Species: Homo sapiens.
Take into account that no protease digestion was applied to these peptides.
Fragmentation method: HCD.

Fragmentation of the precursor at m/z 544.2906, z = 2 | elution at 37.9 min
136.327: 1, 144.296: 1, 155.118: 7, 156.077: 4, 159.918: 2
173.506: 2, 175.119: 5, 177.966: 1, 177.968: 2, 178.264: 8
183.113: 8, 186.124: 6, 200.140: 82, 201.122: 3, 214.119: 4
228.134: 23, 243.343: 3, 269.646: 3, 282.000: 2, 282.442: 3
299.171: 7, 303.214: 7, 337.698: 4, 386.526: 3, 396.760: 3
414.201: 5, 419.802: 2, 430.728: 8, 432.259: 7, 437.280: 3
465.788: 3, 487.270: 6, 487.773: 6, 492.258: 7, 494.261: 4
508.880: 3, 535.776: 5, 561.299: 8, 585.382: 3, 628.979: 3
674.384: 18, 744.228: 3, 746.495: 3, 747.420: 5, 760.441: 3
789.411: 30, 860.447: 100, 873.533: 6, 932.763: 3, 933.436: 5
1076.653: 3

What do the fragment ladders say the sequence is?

The neutral mass is 1086.567 Da for the 2+ precursor at m/z 544.2906.

Stepping through the y ions from the C-terminus, beginning from water plus a proton (19.018):
y1 175.119: +156.101 = R
y2 303.214: +128.095 = K
y3 432.259: +129.045 = E
y4 561.299: +129.040 = E
y5 674.384: +113.085 = L/I
y6 789.411: +115.027 = D
y7 860.447: +71.036 = A
Intact peptide (MH+) less the final y ion: 227.13 = a gap (could be A + R, or L/I + N, or Q + V, in either order)

We read the b series from the N-terminus, starting from a proton (1.007):
b2 228.134: +227.127 = a gap (could be A + R, or L/I + N, or Q + V, in either order)
b3 299.171: +71.037 = A
b4 414.201: +115.030 = D

Putting the steps together: [gap 227.127]ADLEEKR. This is not a full sequence. Leu and Ile weigh the same, so both are written L.

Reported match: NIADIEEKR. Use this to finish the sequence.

Gap 227.127 -> NI (227.127)
The peptide's calculated mass is 1086.567 Da.

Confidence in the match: 99%
Ion assignments: 175.12 is y1, 303.21 is y2, 432.26 is y3, 561.30 is y4, 674.38 is y5, 337.70 is y5²⁺, 789.41 is y6, 860.45 is y7, 430.73 is y7²⁺, 487.27 is y8²⁺, 228.13 is b2, 299.17 is b3, 414.20 is b4, 200.14 is a2, 535.78 is p-NH3²⁺, 487.77 is y8²⁺ isotope